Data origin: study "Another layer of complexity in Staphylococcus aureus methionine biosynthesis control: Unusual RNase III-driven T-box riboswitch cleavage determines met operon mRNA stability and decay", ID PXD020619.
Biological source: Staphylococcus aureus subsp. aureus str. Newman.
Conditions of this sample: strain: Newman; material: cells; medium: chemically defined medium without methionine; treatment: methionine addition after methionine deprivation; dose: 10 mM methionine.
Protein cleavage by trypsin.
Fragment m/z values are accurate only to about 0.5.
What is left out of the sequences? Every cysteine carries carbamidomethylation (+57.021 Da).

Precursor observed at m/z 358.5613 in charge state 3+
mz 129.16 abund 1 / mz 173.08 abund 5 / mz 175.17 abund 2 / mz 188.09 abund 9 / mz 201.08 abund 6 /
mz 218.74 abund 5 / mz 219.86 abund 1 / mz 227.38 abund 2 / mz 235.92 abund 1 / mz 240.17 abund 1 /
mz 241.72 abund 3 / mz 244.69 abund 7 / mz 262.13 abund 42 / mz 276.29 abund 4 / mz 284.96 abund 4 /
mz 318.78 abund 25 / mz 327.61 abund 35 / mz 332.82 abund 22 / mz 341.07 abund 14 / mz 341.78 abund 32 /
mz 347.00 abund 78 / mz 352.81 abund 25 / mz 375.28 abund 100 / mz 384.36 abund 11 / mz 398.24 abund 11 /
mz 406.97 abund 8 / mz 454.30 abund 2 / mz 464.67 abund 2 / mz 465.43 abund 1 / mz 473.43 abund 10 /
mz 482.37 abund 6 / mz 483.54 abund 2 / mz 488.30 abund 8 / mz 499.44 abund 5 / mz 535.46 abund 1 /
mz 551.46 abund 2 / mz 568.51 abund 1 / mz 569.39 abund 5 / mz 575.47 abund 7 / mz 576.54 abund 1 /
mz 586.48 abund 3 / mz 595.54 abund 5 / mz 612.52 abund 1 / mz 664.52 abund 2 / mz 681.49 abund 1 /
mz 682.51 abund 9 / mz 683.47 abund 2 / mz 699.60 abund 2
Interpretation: KKIESLLSR, confident
Modified residues: none
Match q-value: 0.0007
Order taken from the database: K2-E4, S8-R9
Annotation:
mz 129.16 abund 1 <?> / mz 173.08 abund 5 <?> / mz 175.17 abund 2 <?> / mz 188.09 abund 9 <y3^2+> / mz 201.08 abund 6 <?> /
mz 218.74 abund 5 <?> / mz 219.86 abund 1 <?> / mz 227.38 abund 2 <?> / mz 235.92 abund 1 <?> / mz 240.17 abund 1 <?> /
mz 241.72 abund 3 <?> / mz 244.69 abund 7 <y4^2+> / mz 262.13 abund 42 <y2> / mz 276.29 abund 4 <?> / mz 284.96 abund 4 <?> /
mz 318.78 abund 25 <?> / mz 327.61 abund 35 <?> / mz 332.82 abund 22 <?> / mz 341.07 abund 14 <?> / mz 341.78 abund 32 <?> /
mz 347.00 abund 78 <?> / mz 352.81 abund 25 <?> / mz 375.28 abund 100 <y3> / mz 384.36 abund 11 <?> / mz 398.24 abund 11 <b7-H2O^2+ or b7-NH3^2+> /
mz 406.97 abund 8 <b7^2+> / mz 454.30 abund 2 <?> / mz 464.67 abund 2 <?> / mz 465.43 abund 1 <?> / mz 473.43 abund 10 <y8^2+> /
mz 482.37 abund 6 <b4-NH3> / mz 483.54 abund 2 <b4-NH3 M+1> / mz 488.30 abund 8 <y4> / mz 499.44 abund 5 <b4> / mz 535.46 abund 1 <?> /
mz 551.46 abund 2 <?> / mz 568.51 abund 1 <?> / mz 569.39 abund 5 <b5-NH3> / mz 575.47 abund 7 <y5> / mz 576.54 abund 1 <y5 M+1> /
mz 586.48 abund 3 <b5> / mz 595.54 abund 5 <?> / mz 612.52 abund 1 <?> / mz 664.52 abund 2 <?> / mz 681.49 abund 1 <?> /
mz 682.51 abund 9 <b6-NH3> / mz 683.47 abund 2 <b6-NH3 M+1> / mz 699.60 abund 2 <?>